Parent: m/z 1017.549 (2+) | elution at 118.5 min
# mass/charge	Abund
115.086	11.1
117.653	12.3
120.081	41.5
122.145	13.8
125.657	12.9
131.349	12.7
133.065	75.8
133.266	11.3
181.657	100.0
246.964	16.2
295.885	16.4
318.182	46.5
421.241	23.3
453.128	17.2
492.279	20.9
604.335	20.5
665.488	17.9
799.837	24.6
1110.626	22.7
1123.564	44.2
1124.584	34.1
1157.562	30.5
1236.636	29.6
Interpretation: IGFLPAAQLGSFLDGTADLK
Chance of being right: 60%
Not ruled out: anything else (40%)
Observed mass: 2033.083 Da
Explained peaks:
120.081 Imm-F
318.182 b3
604.335 y6
1123.564 y11
1236.636 y12

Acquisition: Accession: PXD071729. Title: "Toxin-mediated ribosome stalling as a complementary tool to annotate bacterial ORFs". The sample was sourced from Mycobacterium tuberculosis H37Rv. Enzyme used for proteolysis: trypsin. The peptides were measured on Orbitrap Eclipse.